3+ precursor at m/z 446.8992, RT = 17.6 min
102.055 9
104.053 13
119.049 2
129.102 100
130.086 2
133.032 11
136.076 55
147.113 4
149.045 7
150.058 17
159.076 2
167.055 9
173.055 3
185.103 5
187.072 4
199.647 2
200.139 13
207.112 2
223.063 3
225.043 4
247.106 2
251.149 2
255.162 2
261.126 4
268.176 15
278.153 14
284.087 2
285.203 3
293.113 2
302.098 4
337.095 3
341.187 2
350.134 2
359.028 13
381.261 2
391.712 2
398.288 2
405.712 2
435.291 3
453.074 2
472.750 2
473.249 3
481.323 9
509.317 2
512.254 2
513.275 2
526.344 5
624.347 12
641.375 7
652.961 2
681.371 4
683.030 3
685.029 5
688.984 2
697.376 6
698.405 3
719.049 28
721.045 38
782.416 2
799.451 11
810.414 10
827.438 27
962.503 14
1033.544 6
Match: KRIQDGEYAKM
Confidence in the match: 0.99
Elemental formula: C57H95N17O18S | Calculated monoisotopic mass: 1337.6762 Da | Precursor error: -0.3 ppm | Matched intensity: 40% | Backbone bonds with an ion: 7 of 10 | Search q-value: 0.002 | Protein: Ketol-acid reductoisomerase (NADP(+)) (ilvC, Q9HVA2) | Species: Pseudomonas aeruginosa | Measured neutral mass: 1337.676 Da | Specificity: one end was not made by the enzyme | Residues the ladder does not order: K1-R2, G6-E7, Y8-A9
Peak labels:
- 102.06: E immonium
- 104.05: M immonium
- 136.08: Y immonium
- 150.06: y1
- 199.65: b3++
- 255.16: b4-NH3++
- 261.13: y2-NH3
- 268.18: b2-NH3
- 278.15: y2
- 284.09: int. DGE-H2O
- 285.20: b2
- 302.10: int. DGE
- 341.19: b6-NH3++
- 350.13: int. GEY
- 381.26: b3-NH3
- 398.29: b3
- 405.71: b7-NH3++
- 509.32: b4-NH3
- 512.25: y4
- 513.28: int. RIQD
- 526.34: b4
- 624.35: b5-NH3
- 641.38: b5
- 681.37: b6-NH3
- 810.41: b7-NH3
- 827.44: b7

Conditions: The sample was obtained from Pseudomonas aeruginosa PAO1. The sample: strain: MPAO1; extract: in-gel protease digest. Proteolytic enzyme: chymotrypsin. Analysis was carried out on Q Exactive HF.